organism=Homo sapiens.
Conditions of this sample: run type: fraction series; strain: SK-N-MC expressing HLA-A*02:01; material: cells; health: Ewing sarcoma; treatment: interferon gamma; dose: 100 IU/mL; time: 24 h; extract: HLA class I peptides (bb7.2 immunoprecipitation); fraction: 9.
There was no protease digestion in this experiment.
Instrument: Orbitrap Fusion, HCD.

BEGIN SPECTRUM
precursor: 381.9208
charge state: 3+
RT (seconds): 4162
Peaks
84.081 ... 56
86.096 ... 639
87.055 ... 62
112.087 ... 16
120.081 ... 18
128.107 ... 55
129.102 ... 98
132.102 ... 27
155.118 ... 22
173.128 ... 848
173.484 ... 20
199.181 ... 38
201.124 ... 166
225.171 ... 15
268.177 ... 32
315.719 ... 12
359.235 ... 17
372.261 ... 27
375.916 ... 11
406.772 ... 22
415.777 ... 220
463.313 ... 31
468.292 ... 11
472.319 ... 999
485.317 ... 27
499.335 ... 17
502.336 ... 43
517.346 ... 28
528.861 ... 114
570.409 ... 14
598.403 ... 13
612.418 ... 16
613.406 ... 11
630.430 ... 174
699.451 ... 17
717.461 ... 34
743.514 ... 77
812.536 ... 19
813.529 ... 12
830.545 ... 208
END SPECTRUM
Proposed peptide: SLISIKRLTL
Assignment confidence: 0.99
Could also be: none close
Modified residues: none; Theoretical neutral mass: 1142.7387 Da; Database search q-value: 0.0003; Source protein: U5 small nuclear ribonucleoprotein 200 kDa helicase (SNRNP200, O75643); Residues: 2075-2084; Species: Homo sapiens; Precursor neutral mass: 1142.741 Da; Order taken from the database: R7-T9
Assignments:
imm(K-NH3)	84.081
imm(L/I)	86.096
imm(R-NH3)	112.087
y1	132.102
a2	173.128
b2	201.124
y5^2	315.719
y6^2	372.261
precursor-H2O^3	375.916
y7-H2O^2	406.772
y7^2	415.777
y8-H2O^2	463.313
y8^2	472.319
int. SIKR	485.317
int. KRLT	499.335
y4	502.336
y9^2	528.861
y5-H2O	612.418
y5-NH3	613.406
y5	630.430
y6	743.514
y7-H2O	812.536
y7	830.545